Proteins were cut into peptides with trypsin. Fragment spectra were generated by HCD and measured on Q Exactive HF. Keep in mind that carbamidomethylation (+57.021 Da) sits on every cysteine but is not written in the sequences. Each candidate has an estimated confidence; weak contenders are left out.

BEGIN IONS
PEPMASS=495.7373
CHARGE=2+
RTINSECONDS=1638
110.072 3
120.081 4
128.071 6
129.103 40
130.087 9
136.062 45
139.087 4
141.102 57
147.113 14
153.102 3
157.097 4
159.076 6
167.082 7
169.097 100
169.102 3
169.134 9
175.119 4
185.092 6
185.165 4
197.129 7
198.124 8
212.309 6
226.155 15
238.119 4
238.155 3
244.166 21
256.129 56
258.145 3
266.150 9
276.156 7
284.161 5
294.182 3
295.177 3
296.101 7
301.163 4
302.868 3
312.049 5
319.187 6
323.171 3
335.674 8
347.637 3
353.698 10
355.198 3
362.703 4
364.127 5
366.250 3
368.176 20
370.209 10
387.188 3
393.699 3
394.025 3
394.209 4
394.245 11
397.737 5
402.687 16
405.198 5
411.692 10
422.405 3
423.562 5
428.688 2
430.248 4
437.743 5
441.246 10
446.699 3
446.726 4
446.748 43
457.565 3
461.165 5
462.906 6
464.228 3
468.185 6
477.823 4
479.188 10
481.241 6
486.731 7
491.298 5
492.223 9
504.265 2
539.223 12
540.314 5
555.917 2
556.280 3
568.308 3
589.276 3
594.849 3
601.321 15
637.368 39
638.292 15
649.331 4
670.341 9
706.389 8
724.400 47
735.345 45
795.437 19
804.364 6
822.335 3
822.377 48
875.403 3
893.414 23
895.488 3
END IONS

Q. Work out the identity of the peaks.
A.
  129.103 y1-H2O
  130.087 y1-NH3
  141.102 a2
  147.113 y1
  157.097 int. SP-CO
  159.076 int. AS
  167.082 int. SP-H2O
  169.097 b2
  169.134 int. PV-CO
  185.092 int. SP
  197.129 int. PV
  226.155 y2-H2O
  238.119 b3-H2O
  244.166 y2
  256.129 b3
  266.150 int. SPV-H2O
  284.161 int. SPV
  319.187 y7-H3PO4^2
  355.198 int. ASPV
  362.703 y8-H3PO4^2
  368.176 y7^2
  370.209 y4-H3PO4
  402.687 y8-H2O^2
  411.692 y8^2
  441.246 y5-H3PO4
  446.748 precursor-H3PO4^2
  468.185 y4
  486.731 precursor-H2O^2
  539.223 y5
  540.314 y6-H3PO4
  637.368 y7-H3PO4
  638.292 y6
  649.331 b8-H3PO4
  724.400 y8-H3PO4
  735.345 y7
  795.437 y9-H3PO4
  804.364 y8-H2O
  822.377 y8
  875.403 y9-H2O
  893.414 y9

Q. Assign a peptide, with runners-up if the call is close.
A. PASPVAGS(ph)PK (99%)

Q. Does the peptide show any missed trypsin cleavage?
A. No missed cleavages.

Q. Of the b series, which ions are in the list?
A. b2 and b3.

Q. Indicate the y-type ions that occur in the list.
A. y1, y2, y4, y5, y6, y7, y8 and y9.

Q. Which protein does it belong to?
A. Bifunctional coenzyme A synthase (COASY, Q13057), residues 176 to 185.